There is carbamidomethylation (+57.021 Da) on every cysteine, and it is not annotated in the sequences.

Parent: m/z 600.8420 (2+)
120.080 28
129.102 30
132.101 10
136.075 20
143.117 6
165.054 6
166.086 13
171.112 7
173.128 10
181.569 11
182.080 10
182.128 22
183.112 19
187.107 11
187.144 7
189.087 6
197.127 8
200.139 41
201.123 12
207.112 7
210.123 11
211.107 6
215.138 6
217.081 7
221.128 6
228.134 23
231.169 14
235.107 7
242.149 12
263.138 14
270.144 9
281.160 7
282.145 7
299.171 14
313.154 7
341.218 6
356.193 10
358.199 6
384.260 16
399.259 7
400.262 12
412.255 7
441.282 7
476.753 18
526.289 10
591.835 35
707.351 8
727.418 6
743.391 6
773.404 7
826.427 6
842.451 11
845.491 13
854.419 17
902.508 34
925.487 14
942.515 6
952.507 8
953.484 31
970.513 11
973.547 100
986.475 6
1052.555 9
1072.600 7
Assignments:
ion	m/z
y1	132.101
y2	231.169
y7	845.491
y8	902.508
y9	973.547
y10	1072.600
b2	228.134
b3	299.171
b4	356.193
b9	970.513
b2-H2O	210.123
b2-NH3	211.107
b3-H2O	281.160
b3-NH3	282.145
b7-NH3	707.351
b8-NH3	854.419
b9-H2O	952.507
b9-NH3	953.484
b9-H2O(2+)	476.753
b10-NH3	1052.555
b10-H2O(2+)	526.289
a2	200.139
a9	942.515
precursor-H2O(2+)	591.835
int VA-CO	143.117
int VA	171.112
F immonium	120.080
Potential peptides:
1. QVAGPDRFVVL (near certain, 99%)
Error: +2.7 ppm | Explained intensity: 57% | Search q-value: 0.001 | Protein match: Zinc finger CCCH-type antiviral protein 1 (ZC3HAV1, Q7Z2W4) | Protein's organism: Homo sapiens | Neutral mass: 1199.669 Da | Stretches of unproven order: P5-V9

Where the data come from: Sample source (organism): Homo sapiens. Proteins were cut into peptides with chymotrypsin. Spectra from Orbitrap Eclipse, fragmentation method HCD.